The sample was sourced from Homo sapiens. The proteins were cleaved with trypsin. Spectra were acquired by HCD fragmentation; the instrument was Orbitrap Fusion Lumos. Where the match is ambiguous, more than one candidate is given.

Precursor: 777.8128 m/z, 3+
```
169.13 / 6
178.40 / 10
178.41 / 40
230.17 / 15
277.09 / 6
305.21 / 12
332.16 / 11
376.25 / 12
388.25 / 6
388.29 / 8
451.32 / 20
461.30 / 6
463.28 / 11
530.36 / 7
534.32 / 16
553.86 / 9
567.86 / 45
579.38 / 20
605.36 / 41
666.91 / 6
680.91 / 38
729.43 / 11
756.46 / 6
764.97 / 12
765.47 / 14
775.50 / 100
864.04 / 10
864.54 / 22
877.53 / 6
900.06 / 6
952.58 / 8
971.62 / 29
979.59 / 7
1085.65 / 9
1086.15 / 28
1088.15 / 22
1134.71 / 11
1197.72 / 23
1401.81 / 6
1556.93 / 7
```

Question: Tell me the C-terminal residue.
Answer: Lysine, written K.

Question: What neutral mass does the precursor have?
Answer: Multiplying (m/z − 1.00728) by 3 gives a neutral mass of 2330.417 Da.

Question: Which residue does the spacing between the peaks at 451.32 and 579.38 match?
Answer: The distance between the peaks is 128.06, which fits the residue mass of glutamine (Q), 128.06.

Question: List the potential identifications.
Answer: [TMTpro]-ASAAPK[TMTpro]PEPVPVQK[TMTpro]
Match probability: 99%

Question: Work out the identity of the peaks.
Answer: 305.21 = intact tag, 376.25 = b1, 388.25 = y4++, 451.32 = y1, 463.28 = b2, 530.36 = internal PK[TMTpro], 534.32 = b3, 567.86 = b6++, 579.38 = y2, 605.36 = b4, 680.91 = b8++, 729.43 = b9++, 756.46 = internal PK[TMTpro]PE, 775.50 = y4, 864.04 = y10++, 952.58 = internal PK[TMTpro]PEPV, 971.62 = y6, 1134.71 = b6, 1197.72 = y8, 1556.93 = b10

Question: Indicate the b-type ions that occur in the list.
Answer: b1, b2, b3, b4, b6, b8, b9 and b10.